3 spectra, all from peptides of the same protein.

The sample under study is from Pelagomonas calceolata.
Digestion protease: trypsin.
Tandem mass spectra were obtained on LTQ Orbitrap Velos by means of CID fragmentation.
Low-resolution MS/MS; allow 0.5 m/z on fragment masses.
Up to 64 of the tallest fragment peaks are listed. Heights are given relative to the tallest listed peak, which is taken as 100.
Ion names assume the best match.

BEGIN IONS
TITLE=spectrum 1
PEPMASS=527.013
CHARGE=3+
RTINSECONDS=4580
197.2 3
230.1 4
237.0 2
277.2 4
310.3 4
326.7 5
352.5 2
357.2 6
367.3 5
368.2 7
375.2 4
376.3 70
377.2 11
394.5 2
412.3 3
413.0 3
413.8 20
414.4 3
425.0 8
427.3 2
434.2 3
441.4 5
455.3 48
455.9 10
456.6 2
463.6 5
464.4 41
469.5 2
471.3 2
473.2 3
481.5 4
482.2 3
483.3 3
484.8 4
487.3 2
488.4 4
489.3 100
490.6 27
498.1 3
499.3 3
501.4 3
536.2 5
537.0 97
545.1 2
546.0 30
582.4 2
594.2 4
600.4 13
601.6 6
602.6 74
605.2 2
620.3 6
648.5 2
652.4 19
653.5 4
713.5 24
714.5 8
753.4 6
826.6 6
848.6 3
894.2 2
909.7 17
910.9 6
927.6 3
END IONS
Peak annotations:
  376.3 y1 +K(tmt)
  489.3 y2 +L
  652.4 y3 +Y
  326.7 y3^2
  753.4 y4 +T
  490.6 y6^2 +LL
  501.4 b3 +(tmt)-ALS
  600.4 b4 +V
  713.5 b5 +L
  357.2 b5^2
  826.6 b6 +L
  413.8 b6^2
  927.6 b7 +T
  464.4 b7^2
  546.0 b8^2 +Y
  602.6 b9^2 +L
  425.0 y5-18^2
  483.3 b3-18
  582.4 b4-18
  909.7 b7-18
  455.3 b7-18^2
  537.0 b8-18^2
  377.2 y1 M+1
  601.6 b4 M+1
  653.5 y3 M+1
  714.5 b5 M+1
Peptide matches:
  (tmt)-ALSVLLTYLK(tmt) (confidence 99%)

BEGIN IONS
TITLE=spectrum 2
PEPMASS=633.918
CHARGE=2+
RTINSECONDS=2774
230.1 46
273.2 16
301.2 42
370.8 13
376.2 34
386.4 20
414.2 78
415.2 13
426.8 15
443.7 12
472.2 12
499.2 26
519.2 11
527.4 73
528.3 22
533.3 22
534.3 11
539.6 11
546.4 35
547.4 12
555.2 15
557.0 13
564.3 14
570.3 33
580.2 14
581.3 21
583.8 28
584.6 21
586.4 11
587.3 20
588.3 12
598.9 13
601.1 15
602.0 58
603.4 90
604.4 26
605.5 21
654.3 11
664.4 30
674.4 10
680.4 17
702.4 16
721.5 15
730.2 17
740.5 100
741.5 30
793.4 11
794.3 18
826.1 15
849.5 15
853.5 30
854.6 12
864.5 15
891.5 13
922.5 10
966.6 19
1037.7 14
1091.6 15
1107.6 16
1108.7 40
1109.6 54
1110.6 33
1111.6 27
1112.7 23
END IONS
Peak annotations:
  376.2 y1 +K(tmt)
  546.4 y3 +GL
  603.4 y4 +G
  740.5 y5 +H
  370.8 y5^2
  853.5 y6 +I
  966.6 y7 +L
  301.2 b1 +(tmt)-A
  414.2 b2 +L
  527.4 b3 +I
  664.4 b4 +H
  721.5 b5 +G
  891.5 b7 +GL
  273.2 a1
  386.4 a2
  415.2 b2 M+1
  547.4 y3 M+1
  604.4 y4 M+1
  741.5 y5 M+1
  854.6 y6 M+1
Peptide matches:
  (tmt)-ALIHGGLK(tmt) (confidence 99%)

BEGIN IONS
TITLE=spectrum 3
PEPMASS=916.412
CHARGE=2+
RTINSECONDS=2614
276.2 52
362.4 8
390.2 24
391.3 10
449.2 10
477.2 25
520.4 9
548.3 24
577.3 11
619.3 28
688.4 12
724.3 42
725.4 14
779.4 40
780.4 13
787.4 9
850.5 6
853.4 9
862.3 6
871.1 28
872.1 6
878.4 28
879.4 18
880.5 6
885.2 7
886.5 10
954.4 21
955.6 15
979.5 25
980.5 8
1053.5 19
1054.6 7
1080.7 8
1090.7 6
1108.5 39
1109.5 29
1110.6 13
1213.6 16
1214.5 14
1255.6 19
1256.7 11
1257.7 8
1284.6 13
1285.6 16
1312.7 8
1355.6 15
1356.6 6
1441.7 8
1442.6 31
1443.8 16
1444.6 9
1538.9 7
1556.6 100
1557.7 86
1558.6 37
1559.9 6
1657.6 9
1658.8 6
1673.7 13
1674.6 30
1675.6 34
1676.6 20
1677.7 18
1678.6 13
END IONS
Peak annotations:
  276.2 y2 +TR
  577.3 y5 +GED
  724.3 y6 +F
  853.4 y7 +E
  954.4 y8 +T
  1053.5 y9 +V
  1213.6 y10 +C(cam)
  1284.6 y11 +A
  1355.6 y12 +A
  1442.6 y13 +S
  390.2 b1 +(tmt)-C(cam)
  477.2 b2 +S
  548.3 b3 +A
  619.3 b4 +A
  779.4 b5 +C(cam)
  878.4 b6 +V
  979.5 b7 +T
  1108.5 b8 +E
  1255.6 b9 +F
  1312.7 b10 +G
  1441.7 b11 +E
  1556.6 b12 +D
  1657.6 b13 +T
  1090.7 b8-18
  449.2 a2
  850.5 a6
  520.4 a3 or y4
  725.4 y6 M+1
  780.4 b5 M+1
  879.4 b6 M+1
  980.5 b7 M+1
  1054.6 y9 M+1
  1109.5 b8 M+1
  1214.5 y10 M+1
  1256.7 b9 M+1
  1356.6 y12 M+1
  1443.8 y13 M+1
  1557.7 b12 M+1
  1658.8 b13 M+1
Peptide matches:
  (tmt)-C(cam)SAAC(cam)VTEFGEDTR (confidence 99%)

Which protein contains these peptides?
40S ribosomal protein S12 (PECAL_4P03370, A0A8J2SJQ7).

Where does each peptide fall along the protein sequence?
ALIHGGLK (38-45), CSAACVTEFGEDTR (119-132), ALSVLLTYLK (133-142).

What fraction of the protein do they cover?
Of the 149 residues in the protein, the peptides cover 32, or 21%.